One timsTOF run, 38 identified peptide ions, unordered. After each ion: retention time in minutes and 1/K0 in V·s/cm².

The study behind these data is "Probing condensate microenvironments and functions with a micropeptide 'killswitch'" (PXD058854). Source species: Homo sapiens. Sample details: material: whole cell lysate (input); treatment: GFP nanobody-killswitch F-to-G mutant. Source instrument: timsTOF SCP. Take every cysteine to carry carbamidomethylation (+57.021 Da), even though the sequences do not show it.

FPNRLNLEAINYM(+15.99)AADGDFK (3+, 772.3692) RT 48.2 min; 1/K0 = 0.886
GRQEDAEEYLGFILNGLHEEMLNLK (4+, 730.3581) RT 62.8 min; 1/K0 = 0.929
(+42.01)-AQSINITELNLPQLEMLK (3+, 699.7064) RT 62.3 min; 1/K0 = 0.958
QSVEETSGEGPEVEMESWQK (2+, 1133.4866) RT 33.4 min; 1/K0 = 1.225
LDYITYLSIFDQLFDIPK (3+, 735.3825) RT 64.6 min; 1/K0 = 0.981
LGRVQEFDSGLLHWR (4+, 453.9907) RT 40.3 min; 1/K0 = 0.763
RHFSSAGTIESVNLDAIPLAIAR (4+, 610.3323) RT 47.3 min; 1/K0 = 0.890
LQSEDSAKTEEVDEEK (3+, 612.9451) RT 12.9 min; 1/K0 = 0.860
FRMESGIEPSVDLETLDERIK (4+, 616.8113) RT 43.8 min; 1/K0 = 0.903
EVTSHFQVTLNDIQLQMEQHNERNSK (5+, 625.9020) RT 40.3 min; 1/K0 = 0.889
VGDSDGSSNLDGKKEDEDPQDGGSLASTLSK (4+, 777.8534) RT 25.0 min; 1/K0 = 1.007
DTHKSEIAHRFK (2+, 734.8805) RT 11.2 min; 1/K0 = 1.027
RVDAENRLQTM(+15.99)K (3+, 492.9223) RT 15.2 min; 1/K0 = 0.792
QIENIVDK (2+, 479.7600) RT 20.2 min; 1/K0 = 0.828
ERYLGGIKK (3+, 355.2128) RT 13.2 min; 1/K0 = 0.670
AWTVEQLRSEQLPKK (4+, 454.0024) RT 29.6 min; 1/K0 = 0.754
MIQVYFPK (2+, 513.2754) RT 39.2 min; 1/K0 = 0.841
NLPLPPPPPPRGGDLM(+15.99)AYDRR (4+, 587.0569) RT 38.0 min; 1/K0 = 0.869
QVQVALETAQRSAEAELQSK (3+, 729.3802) RT 36.8 min; 1/K0 = 0.992
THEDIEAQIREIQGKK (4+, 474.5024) RT 26.3 min; 1/K0 = 0.734
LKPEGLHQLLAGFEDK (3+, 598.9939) RT 42.3 min; 1/K0 = 0.821
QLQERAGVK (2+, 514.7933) RT 11.2 min; 1/K0 = 0.853
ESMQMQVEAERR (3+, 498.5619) RT 18.0 min; 1/K0 = 0.765
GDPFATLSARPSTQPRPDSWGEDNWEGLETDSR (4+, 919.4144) RT 43.1 min; 1/K0 = 0.969
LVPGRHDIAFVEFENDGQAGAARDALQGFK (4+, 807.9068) RT 42.1 min; 1/K0 = 1.032
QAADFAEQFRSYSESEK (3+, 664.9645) RT 32.5 min; 1/K0 = 0.922
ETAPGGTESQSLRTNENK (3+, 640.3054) RT 13.2 min; 1/K0 = 0.857
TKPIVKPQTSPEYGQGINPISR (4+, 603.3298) RT 26.7 min; 1/K0 = 0.901
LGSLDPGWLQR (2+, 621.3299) RT 40.3 min; 1/K0 = 0.911
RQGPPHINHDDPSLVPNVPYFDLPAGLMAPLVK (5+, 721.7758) RT 58.5 min; 1/K0 = 1.005
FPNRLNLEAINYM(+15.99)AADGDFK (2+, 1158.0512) RT 48.2 min; 1/K0 = 1.244
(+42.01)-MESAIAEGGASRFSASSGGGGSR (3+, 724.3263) RT 34.1 min; 1/K0 = 1.020
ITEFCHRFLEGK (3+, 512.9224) RT 27.1 min; 1/K0 = 0.783
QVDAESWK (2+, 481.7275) RT 18.0 min; 1/K0 = 0.814
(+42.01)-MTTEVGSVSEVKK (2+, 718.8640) RT 27.4 min; 1/K0 = 1.032
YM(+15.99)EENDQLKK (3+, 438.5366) RT 13.3 min; 1/K0 = 0.742
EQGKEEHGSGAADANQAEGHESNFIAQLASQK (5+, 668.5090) RT 31.8 min; 1/K0 = 0.948
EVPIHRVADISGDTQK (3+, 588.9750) RT 22.0 min; 1/K0 = 0.838